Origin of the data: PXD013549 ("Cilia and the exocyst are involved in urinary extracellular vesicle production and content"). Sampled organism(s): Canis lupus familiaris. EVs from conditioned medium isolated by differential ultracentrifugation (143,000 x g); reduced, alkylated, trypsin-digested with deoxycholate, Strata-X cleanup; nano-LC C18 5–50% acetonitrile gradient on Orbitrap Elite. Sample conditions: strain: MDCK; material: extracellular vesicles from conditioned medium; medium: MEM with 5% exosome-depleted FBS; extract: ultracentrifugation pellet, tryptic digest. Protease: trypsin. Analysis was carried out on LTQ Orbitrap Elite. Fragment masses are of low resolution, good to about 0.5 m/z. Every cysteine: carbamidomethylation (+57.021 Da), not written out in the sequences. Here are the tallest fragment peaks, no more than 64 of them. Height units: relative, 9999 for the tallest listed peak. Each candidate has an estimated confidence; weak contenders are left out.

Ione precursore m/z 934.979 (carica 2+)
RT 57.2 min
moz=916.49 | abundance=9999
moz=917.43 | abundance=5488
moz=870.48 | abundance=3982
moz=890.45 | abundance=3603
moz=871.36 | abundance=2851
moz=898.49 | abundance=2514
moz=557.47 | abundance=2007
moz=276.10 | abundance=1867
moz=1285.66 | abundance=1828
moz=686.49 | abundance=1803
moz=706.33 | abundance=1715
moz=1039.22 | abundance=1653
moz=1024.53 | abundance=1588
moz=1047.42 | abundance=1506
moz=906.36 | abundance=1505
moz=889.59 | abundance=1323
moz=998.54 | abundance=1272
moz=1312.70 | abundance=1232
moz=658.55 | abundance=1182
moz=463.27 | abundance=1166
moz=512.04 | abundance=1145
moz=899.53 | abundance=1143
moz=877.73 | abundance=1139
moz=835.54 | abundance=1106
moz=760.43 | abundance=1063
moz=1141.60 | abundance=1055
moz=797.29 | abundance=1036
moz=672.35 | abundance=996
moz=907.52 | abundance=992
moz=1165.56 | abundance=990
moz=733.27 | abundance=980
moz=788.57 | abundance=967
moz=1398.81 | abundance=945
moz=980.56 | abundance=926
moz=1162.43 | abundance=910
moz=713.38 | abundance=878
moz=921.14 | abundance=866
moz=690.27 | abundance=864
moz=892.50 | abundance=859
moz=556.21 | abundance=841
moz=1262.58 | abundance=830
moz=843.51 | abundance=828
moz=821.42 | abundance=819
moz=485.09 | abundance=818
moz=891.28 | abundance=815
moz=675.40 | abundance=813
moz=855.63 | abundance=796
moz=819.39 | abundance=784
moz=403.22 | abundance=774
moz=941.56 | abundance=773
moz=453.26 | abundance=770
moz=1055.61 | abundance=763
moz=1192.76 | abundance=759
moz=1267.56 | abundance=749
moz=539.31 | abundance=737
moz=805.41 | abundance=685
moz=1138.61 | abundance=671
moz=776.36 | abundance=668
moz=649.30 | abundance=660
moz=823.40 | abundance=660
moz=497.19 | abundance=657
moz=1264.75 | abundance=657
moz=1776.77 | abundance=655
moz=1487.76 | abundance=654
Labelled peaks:
y4	403.22
b5-H2O	453.26
y6-H2O	539.31
y6	557.47
y7	686.49
y8-NH3	797.29
b11-H2O	980.56
b11	998.54
b12	1055.61
y12	1141.60
b13-H2O	1165.56
y14-H2O	1267.56
y14	1285.66
b14	1312.70
y15	1398.81
Matches:
* TNAIALGSAQAGQEPGAGQK (90%)
Intensity explained: 19%
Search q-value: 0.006
Protein: Ras-related protein Rab-25 (RAB25, E2RQ15)
Protein's organism: Canis lupus
Measured neutral mass: 1867.943 Da
Residues the ladder does not order: T1-A5, G7-S8, A9-A11, P15-G16, A17-K20